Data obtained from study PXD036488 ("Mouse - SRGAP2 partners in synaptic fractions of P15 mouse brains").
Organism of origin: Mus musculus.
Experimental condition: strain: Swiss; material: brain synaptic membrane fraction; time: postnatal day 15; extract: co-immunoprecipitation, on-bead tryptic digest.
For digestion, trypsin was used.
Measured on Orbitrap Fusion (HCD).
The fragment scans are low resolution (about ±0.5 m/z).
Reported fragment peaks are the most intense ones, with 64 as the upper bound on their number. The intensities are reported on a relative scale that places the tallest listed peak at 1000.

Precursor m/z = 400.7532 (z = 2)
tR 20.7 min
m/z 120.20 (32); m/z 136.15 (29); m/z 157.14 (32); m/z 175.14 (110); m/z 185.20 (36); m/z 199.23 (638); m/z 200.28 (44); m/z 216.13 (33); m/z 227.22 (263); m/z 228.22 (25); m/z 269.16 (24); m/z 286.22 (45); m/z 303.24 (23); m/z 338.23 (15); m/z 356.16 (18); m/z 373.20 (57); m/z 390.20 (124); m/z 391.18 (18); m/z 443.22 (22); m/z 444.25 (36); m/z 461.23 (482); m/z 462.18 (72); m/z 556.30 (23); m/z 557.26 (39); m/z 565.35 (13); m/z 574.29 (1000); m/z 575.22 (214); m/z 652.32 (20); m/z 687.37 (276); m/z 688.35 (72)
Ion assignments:
- 175.14: y1 +R
- 303.24: y2 +Q
- 390.20: y3 +S
- 461.23: y4 +A
- 574.29: y5 +I
- 687.37: y6 +L
- 227.22: b2 +IL
- 157.14: y1-H2O
- 286.22: y2-NH3
- 373.20: y3-NH3
- 443.22: y4-H2O
- 444.25: y4-NH3
- 556.30: y5-H2O
- 557.26: y5-NH3
- 199.23: a2
- 391.18: y3 13C
- 462.18: y4 13C
- 575.22: y5 13C
- 688.35: y6 13C
Plausible peptides:
- ILIASQR (secure)
PTMs: none; Formula: C35H65N11O10; Mass error: +0.3 ppm; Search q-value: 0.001; Source protein: Microtubule-associated tumor suppressor candidate 2 homolog (Mtus2, Q3UHD3); Protein positions: 770-776; Organism: Mus musculus